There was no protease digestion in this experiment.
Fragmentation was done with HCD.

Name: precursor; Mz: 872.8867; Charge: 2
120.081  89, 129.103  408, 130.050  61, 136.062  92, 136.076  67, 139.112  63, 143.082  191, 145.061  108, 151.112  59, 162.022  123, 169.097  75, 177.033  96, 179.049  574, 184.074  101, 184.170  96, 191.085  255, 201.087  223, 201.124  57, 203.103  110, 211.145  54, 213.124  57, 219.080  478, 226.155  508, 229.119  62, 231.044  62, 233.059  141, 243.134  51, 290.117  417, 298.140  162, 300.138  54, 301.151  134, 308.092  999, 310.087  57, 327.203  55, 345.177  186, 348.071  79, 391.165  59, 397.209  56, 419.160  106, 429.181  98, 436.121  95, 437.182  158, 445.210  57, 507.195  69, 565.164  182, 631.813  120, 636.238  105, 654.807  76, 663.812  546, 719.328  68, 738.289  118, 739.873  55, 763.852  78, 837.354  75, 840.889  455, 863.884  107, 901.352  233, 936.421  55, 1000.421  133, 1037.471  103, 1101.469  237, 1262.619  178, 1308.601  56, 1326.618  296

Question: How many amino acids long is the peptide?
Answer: 14 residues long.

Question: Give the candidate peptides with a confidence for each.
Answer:
1) SMAEPKTVYWDRDM(+15.99) (confidence 0.99)

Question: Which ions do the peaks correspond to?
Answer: 136.076 immonium Y | 191.085 a2 | 219.080 b2 | 290.117 b3 | 298.140 int. AEP | 327.203 int. PKT | 391.165 a4 | 419.160 b4 | 429.181 int. MAEP | 437.182 y3 | 631.813 y10-CH4SO++ | 654.807 b11++ | 663.812 y10++ | 719.328 y11-H2O++ | 738.289 y5 | 763.852 y12++ | 837.354 y6-CH4SO | 840.889 p-CH4SO++ | 863.884 p-H2O++ | 901.352 y6 | 936.421 y7-CH4SO | 1000.421 y7 | 1037.471 y8-CH4SO | 1101.469 y8 | 1262.619 y10-CH4SO | 1308.601 b11 | 1326.618 y10

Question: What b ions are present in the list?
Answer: b2, b3, b4 and b11.

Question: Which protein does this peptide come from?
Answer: Beta-2-microglobulin (B2m, P01887), residues 106 to 119.

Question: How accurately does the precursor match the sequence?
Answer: -0.5 ppm, based on a calculated m/z of 872.8871.